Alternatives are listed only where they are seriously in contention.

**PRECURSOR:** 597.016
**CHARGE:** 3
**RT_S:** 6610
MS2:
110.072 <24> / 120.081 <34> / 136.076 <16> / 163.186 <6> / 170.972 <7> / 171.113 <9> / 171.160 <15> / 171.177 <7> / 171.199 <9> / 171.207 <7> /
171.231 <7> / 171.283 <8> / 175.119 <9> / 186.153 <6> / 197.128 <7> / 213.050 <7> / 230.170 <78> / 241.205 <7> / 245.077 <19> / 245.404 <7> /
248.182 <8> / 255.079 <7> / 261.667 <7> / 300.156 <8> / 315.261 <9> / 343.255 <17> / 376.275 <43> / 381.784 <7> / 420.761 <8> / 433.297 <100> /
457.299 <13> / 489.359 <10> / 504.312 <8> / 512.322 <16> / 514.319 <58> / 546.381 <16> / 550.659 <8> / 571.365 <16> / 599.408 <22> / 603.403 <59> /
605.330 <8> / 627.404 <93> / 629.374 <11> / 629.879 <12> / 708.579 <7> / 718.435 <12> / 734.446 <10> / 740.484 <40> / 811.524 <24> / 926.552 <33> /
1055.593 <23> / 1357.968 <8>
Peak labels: 376.275 y1 +K(tmt), 433.297 y2 +G, 546.381 y3 +L, 603.403 y4 +G, 734.446 y5 +M, 343.255 b1 +(tmt)-I, 457.299 b2 +N, 514.319 b3 +G, 627.404 b4 +I, 740.484 b5 +L, 811.524 b6 +A, 926.552 b7 +D, 1055.593 b8 +E, 315.261 a1, 599.408 a4, 171.113 GI internal, 245.077 DE internal, 300.156 LAD internal, 230.170 intact tag
Leading candidate: (tmt)-INGILADEMGLGK(tmt)
Certainty: 55%
Could also be: (tmt)-LNGILADEMGLGK(tmt) (40%)

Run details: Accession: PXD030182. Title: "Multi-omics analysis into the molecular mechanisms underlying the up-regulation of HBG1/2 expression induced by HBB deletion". Organism(s): Homo sapiens. Experimental condition: strain: HUDEP2; material: cells; mixed conditions: wild type and HBB knockout. Enzyme: trypsin. Instrument: LTQ Orbitrap, HCD.